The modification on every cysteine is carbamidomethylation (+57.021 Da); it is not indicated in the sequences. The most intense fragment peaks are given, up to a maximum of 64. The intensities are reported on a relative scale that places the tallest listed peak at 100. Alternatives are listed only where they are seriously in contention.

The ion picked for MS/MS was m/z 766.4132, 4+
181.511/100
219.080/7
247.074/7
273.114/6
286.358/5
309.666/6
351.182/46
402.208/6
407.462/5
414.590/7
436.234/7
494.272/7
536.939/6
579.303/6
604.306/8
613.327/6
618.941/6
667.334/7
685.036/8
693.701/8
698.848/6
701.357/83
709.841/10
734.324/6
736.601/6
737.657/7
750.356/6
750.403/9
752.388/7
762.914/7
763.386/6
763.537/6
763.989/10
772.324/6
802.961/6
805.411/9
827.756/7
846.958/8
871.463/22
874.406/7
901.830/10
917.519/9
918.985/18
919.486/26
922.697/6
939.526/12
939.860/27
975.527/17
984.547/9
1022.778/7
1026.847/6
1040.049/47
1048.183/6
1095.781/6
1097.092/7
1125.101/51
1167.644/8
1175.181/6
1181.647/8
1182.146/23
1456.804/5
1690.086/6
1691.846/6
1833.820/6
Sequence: DMLDEALLRPGRLEVQIEIGLPDEKGR
Confidence: 0.90
Chemical formula: C132H224N38O43S
Calculated monoisotopic mass: 3061.6230 Da
Mass error: +0.2 ppm
Bond coverage: 11 of 26
Protein: Vesicle-fusing ATPase (CHLRE_10g461250v5, A8I175)
Position in protein: 359-385
Taxon: Chlamydomonas reinhardtii
Order not fixed by the main ion series: D4-L13, E14-Q16, D23-R27
Fragment ions:
181.511/100 unassigned
219.080/7 a2
247.074/7 b2
273.114/6 unassigned
286.358/5 unassigned
309.666/6 unassigned
351.182/46 y6^2
402.208/6 unassigned
407.462/5 unassigned
414.590/7 unassigned
436.234/7 y8^2
494.272/7 b13^3
536.939/6 unassigned
579.303/6 unassigned
604.306/8 y5
613.327/6 unassigned
618.941/6 unassigned
667.334/7 unassigned
685.036/8 unassigned
693.701/8 b18^3
698.848/6 unassigned
701.357/83 y6
709.841/10 unassigned
734.324/6 unassigned
736.601/6 unassigned
737.657/7 y26^4
750.356/6 unassigned
750.403/9 b20^3
752.388/7 unassigned
762.914/7 unassigned
763.386/6 unassigned
763.537/6 unassigned
763.989/10 unassigned
772.324/6 unassigned
802.961/6 unassigned
805.411/9 unassigned
827.756/7 unassigned
846.958/8 unassigned
871.463/22 y8
874.406/7 unassigned
901.830/10 y24^3
917.519/9 y16-H2O^2
918.985/18 b16^2
919.486/26 b16^2+i
922.697/6 unassigned
939.526/12 y25^3
939.860/27 y25^3+i
975.527/17 b17^2
984.547/9 y9
1022.778/7 unassigned
1026.847/6 unassigned
1040.049/47 b18^2
1048.183/6 unassigned
1095.781/6 unassigned
1097.092/7 unassigned
1125.101/51 b20^2
1167.644/8 unassigned
1175.181/6 unassigned
1181.647/8 b21^2
1182.146/23 unassigned
1456.804/5 unassigned
1690.086/6 unassigned
1691.846/6 unassigned
1833.820/6 unassigned

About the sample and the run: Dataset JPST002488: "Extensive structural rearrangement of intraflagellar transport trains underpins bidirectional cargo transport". The sample was prepared from Chlamydomonas reinhardtii. The study determines the structure of retrograde intraflagellar transport trains in Chlamydomonas cilia using cryo-electron tomography and in situ cross-linking mass spectrometry. Cilia from a temperature-sensitive dynein-2 mutant, shifted to the restrictive temperature to enrich retrograde trains, were cross-linked with DSSO during deciliation. Size-exclusion fractions of the digest were analysed by LC-MS in two independent preparations. Proteolytic enzyme: trypsin. Recorded on Orbitrap Eclipse.